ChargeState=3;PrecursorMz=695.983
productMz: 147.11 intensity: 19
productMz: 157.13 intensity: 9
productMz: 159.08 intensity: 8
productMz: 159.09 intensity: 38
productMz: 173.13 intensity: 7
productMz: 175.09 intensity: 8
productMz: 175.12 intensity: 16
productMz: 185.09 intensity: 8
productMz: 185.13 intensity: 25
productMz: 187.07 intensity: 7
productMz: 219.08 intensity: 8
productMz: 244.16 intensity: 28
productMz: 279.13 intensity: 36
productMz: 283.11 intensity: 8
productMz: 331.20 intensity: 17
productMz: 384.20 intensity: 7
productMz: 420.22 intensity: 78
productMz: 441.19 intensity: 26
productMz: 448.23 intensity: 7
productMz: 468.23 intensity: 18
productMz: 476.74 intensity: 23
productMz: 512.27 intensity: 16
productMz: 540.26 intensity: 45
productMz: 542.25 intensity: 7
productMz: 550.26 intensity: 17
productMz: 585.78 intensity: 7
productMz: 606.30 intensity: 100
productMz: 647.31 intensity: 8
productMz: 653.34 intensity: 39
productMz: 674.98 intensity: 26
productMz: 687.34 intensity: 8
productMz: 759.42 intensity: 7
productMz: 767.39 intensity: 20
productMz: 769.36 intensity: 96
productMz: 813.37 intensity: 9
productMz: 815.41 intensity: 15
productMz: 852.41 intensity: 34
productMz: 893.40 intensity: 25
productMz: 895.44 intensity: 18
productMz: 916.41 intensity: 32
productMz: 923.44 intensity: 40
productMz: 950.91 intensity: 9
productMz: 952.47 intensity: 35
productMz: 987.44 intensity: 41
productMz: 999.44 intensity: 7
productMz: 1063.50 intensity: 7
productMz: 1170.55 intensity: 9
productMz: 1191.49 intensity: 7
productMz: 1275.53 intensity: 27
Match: AMTHVINQGM(+15.99)AM(+15.99)YWGTSR
P(correct): 0.99
Competing matches: nothing close
Formula: C88H136N26O27S3
Share of listed intensity explained: 69%
Cleavages seen: 12 of 17
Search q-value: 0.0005
Stretches of unproven order: A1-H4, G15-S17
Ion assignments: 159.08 (int(GT)); 159.09 (W immonium); 175.09 (a2); 175.12 (y1); 219.08 (int(M(+15.99)A)); 384.20 (b7(2+)); 420.22 (y4); 441.19 (b4); 448.23 (b8(2+)); 468.23 (b9-NH3(2+)); 476.74 (b9(2+)); 512.27 (a5); 540.26 (b5); 550.26 (b10(2+)); 585.78 (b11(2+)); 606.30 (y5); 653.34 (b6); 767.39 (b7); 769.36 (y6); 895.44 (b8); 916.41 (y7); 923.44 (y8-CH4SO); 952.47 (b9); 987.44 (y8); 999.44 (y17-NH3(2+)); 1170.55 (b11); 1191.49 (y10)

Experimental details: The sample analysed here came from Mus musculus. enzyme=trypsin. The spectra were recorded on Q Exactive.